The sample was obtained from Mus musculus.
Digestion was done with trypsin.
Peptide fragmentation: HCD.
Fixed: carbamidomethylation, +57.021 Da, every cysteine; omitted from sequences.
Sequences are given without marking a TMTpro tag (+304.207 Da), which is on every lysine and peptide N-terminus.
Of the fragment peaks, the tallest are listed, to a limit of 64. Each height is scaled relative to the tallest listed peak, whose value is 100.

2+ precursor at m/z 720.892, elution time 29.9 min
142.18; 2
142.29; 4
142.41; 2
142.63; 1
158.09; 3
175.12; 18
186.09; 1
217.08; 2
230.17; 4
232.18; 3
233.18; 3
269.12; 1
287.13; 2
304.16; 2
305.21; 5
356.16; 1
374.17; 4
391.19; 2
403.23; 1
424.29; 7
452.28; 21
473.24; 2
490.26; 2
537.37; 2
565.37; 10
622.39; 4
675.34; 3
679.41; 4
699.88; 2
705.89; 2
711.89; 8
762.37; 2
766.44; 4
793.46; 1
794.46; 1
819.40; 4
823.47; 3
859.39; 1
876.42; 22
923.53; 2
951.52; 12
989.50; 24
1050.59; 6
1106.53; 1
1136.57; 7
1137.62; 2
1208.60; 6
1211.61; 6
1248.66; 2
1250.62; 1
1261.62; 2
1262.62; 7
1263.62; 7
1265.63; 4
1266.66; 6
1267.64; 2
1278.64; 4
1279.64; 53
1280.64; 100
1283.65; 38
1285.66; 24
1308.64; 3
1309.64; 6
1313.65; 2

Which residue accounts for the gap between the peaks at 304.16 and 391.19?
That is a gap of 87.03, so it matches serine (S) (residue mass 87.03).

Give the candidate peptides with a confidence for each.
FIGGSGQVSER
Assignment confidence: 0.99

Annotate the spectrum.
- y1, 175.12
- y2, 304.16
- y3, 391.19
- y4, 490.26
- y6, 675.34
- y7, 762.37
- y8, 819.40
- y9, 876.42
- y10, 989.50
- b1, 452.28
- b2, 565.37
- b3, 622.39
- b4, 679.41
- b5, 766.44
- b6, 823.47
- b7, 951.52
- b8, 1050.59
- b9, 1137.62
- b10, 1266.66
- y1-NH3, 158.09
- y2-NH3, 287.13
- y3-NH3, 374.17
- y4-NH3, 473.24
- y9-NH3, 859.39
- b10-H2O, 1248.66
- a1, 424.29
- a2, 537.37
- a7, 923.53
- p-H2O²⁺, 711.89
- intact tag, 305.21

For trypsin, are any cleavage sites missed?
Count: 0.